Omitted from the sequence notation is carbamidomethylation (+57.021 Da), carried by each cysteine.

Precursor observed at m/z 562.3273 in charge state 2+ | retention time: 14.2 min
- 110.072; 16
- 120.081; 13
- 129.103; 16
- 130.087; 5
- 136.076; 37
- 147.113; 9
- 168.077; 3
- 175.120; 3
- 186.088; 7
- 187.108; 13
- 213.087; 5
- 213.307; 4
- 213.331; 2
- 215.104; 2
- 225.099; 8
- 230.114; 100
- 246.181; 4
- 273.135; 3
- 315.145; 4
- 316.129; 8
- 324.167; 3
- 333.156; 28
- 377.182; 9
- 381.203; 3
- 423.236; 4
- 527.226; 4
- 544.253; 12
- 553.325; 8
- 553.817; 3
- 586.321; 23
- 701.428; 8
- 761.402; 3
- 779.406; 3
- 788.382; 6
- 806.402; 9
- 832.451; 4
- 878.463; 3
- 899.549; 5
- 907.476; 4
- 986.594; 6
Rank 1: HSVVPTSAVVK
Confidence: firm, 99%
Calculated mass: 1122.6397 Da
Precursor error: +0.3 ppm
Bond coverage: 7 of 10
Protein: Beta-galactosidase (glb1, A0A8M2B6W2)
Organism: Danio rerio
Precursor neutral mass: 1122.640 Da
Order not fixed by the main ion series: P5-A8
Matched peaks:
imm H	110.072
y1-18	129.103
y1-17	130.087
y1	147.113
b2	225.099
y2	246.181
b3	324.167
b8-18^2	381.203
b4	423.236
precursor-18^2	553.325
precursor-17^2	553.817
y7	701.428
b8-18	761.402
b8	779.406
y9	899.549
y10	986.594

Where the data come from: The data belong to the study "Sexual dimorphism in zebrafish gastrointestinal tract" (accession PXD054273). Sample origin: Danio rerio. Sample details: material: gastrointestinal tract. Digestion was done with trypsin. The spectra come from Q Exactive HF, and fragmentation was by HCD.